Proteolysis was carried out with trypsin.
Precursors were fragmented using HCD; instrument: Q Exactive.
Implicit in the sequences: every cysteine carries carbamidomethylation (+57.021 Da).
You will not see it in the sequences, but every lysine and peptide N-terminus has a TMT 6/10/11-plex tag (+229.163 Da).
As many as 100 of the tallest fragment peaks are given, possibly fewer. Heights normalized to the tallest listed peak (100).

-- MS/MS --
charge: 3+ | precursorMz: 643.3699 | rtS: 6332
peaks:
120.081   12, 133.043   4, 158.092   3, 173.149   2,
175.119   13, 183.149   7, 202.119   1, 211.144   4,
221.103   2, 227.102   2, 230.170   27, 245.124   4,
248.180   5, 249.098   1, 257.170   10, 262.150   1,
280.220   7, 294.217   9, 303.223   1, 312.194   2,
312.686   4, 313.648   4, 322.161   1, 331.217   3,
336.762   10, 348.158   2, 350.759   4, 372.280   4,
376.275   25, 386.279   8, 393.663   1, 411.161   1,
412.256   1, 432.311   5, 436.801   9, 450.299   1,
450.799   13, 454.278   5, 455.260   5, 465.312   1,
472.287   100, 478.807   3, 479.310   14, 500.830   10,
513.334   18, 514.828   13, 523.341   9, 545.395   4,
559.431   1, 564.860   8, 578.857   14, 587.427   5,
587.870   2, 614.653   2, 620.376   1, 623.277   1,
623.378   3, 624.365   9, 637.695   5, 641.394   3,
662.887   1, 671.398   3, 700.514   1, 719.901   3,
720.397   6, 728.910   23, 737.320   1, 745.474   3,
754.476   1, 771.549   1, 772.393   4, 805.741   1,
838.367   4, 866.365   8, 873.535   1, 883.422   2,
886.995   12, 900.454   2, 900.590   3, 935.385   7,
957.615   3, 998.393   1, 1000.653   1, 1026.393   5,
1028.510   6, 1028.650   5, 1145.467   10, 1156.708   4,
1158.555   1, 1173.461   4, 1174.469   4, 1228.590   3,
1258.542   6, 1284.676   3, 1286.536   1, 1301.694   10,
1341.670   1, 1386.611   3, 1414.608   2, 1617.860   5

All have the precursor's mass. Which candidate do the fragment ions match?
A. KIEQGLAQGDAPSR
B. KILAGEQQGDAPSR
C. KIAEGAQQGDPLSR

C = KIAEGAQQGDPLSR. Per candidate, the matched b and y ions number 10 for A, 8 for B and 24 for C.

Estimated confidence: 0.99
Peak assignments:
m/z 158.092: y(1)-NH3+
m/z 175.119: y(1)+
m/z 183.149: internal PL-CO
m/z 211.144: internal PL
m/z 230.170: intact tag
m/z 245.124: y(2)-NH3+
m/z 262.150: y(2)+
m/z 294.217: b(1)++
m/z 350.759: b(2)++
m/z 386.279: b(3)++
m/z 450.799: b(4)++
m/z 454.278: y(4)-H2O+
m/z 455.260: y(4)-NH3+
m/z 472.287: y(4)+
m/z 479.310: b(5)++
m/z 514.828: b(6)++
m/z 559.431: a(1)+
m/z 578.857: b(7)++
m/z 587.427: b(1)+
m/z 637.695: p-NH3+++
m/z 662.887: b(9)-NH3++
m/z 671.398: b(9)++
m/z 700.514: b(2)+
m/z 719.901: b(10)-H2O++
m/z 720.397: b(10)-NH3++
m/z 728.910: b(10)++
m/z 771.549: b(3)+
m/z 772.393: y(7)+
m/z 883.422: y(8)-NH3+
m/z 900.454: y(8)+
m/z 900.590: b(4)+
m/z 957.615: b(5)+
m/z 1000.653: a(6)+
m/z 1028.510: y(10)+
m/z 1028.650: b(6)+
m/z 1156.708: b(7)+
m/z 1228.590: y(12)+
m/z 1341.670: y(13)+